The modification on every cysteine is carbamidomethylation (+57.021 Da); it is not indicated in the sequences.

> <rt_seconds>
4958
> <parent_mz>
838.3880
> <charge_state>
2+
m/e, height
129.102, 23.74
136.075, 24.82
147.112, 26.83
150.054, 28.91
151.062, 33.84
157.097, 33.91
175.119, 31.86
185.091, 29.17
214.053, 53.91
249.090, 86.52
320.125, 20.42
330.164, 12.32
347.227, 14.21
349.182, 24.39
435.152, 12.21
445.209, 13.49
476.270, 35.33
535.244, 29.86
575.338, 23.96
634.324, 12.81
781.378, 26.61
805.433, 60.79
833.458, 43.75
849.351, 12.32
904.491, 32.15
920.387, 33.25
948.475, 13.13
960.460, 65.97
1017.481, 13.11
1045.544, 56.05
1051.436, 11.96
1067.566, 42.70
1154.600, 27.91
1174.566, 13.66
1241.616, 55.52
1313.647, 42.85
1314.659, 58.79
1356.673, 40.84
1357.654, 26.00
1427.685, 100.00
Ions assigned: 129.102 = y1-H2O+ | 136.075 = imm Y | 147.112 = y1+ | 185.091 = b2-CH4SO+ | 249.090 = b2+ | 320.125 = b3+ | 330.164 = int(VTE) | 347.227 = y3+ | 435.152 = b4+ | 476.270 = y4+ | 575.338 = y5+ | 805.433 = y7+ | 904.491 = y8+ | 1067.566 = y9+ | 1154.600 = y10+ | 1241.616 = y11+ | 1427.685 = y13+
Interpretation: TM[Oxidation]ADSSYVTEVESIK
P(correct): 0.99
PTMs: oxidation on M2
Molecular formula: C70H114N16O29S
Monoisotopic mass: 1674.7658 Da
Error: -2.6 ppm
Explained intensity: 47%
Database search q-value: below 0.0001
Protein match: FERMT2 (MEDL_4522, A0A8S3PYD6)
Location: 499-513
Protein's organism: Mytilus edulis
Order not shown by the fragments: T1-M2, T9-E10, S13-I14

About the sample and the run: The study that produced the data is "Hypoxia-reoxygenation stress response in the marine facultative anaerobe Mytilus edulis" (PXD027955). Source species: Mytilus edulis. Protein digestion was performed with trypsin. MS instrument: Q Exactive.